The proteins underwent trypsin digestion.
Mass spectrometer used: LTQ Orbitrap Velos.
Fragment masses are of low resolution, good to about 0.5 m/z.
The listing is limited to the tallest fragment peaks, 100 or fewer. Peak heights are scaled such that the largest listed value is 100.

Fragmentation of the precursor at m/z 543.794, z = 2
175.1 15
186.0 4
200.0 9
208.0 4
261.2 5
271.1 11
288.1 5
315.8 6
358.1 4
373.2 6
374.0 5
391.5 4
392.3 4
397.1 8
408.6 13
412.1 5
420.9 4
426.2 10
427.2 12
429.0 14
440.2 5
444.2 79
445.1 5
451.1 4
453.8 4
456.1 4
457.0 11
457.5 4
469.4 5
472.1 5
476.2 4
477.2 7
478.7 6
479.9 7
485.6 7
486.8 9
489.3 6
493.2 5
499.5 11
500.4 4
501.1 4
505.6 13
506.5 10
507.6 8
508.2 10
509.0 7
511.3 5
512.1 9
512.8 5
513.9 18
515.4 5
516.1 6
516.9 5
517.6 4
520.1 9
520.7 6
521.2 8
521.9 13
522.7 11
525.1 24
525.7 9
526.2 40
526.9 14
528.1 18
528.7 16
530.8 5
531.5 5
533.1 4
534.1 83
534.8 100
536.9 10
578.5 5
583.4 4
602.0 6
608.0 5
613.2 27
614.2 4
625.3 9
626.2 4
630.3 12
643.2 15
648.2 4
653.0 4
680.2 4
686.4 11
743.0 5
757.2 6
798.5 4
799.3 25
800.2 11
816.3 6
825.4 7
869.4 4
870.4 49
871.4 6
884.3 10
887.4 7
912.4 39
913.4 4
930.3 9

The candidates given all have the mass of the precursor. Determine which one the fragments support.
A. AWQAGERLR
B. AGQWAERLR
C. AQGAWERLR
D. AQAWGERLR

(D)
b and y ions matched: 11 for A, 10 for B, 11 for C and 16 for D.

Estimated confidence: 0.99
Matched peaks:
y1 175.1
b2 200.0
b3 271.1
y2 288.1
y6²⁺ 408.6
y3-H2O 426.2
y3-NH3 427.2
y3 444.2
y3+i 445.1
y8²⁺ 508.2
prec-H2O²⁺ 534.8
y5-NH3 613.2
y5-NH3+i 614.2
y5 630.3
b6 643.2
b7 799.3
b7+i 800.2
y6 816.3
y7-H2O 869.4
y7-NH3 870.4
y7-NH3+i 871.4
y7 887.4
b8 912.4
b8+i 913.4